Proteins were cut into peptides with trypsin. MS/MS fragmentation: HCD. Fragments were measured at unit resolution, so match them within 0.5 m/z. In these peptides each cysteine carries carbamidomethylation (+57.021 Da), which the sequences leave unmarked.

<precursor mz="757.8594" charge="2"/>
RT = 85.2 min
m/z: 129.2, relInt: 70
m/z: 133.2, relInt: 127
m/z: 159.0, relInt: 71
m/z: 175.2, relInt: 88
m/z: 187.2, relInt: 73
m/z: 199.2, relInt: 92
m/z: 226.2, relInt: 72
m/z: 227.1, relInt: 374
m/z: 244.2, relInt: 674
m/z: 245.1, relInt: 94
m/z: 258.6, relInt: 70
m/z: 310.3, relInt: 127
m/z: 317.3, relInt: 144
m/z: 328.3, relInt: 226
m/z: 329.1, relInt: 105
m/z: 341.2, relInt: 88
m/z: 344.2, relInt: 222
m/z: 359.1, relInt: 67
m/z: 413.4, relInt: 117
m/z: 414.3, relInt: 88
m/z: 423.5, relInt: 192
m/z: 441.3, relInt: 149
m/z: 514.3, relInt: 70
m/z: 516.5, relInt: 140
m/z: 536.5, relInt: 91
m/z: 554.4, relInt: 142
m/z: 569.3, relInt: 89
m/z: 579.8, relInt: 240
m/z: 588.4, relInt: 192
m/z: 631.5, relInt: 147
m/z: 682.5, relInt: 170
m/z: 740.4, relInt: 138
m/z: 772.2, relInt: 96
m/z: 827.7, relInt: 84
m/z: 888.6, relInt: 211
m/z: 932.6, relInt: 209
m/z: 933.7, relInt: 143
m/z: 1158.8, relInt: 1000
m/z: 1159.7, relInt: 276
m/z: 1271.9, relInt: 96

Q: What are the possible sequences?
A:
#1 DQIPEWDDELVR | 0.99

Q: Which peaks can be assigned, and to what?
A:
159.0 → imm(W)
175.2 → y1
226.2 → b2-H2O
227.1 → b2-NH3
244.2 → b2
516.5 → y4
631.5 → y5
932.6 → y7
933.7 → y7 M+1
1158.8 → y9
1159.7 → y9 M+1
1271.9 → y10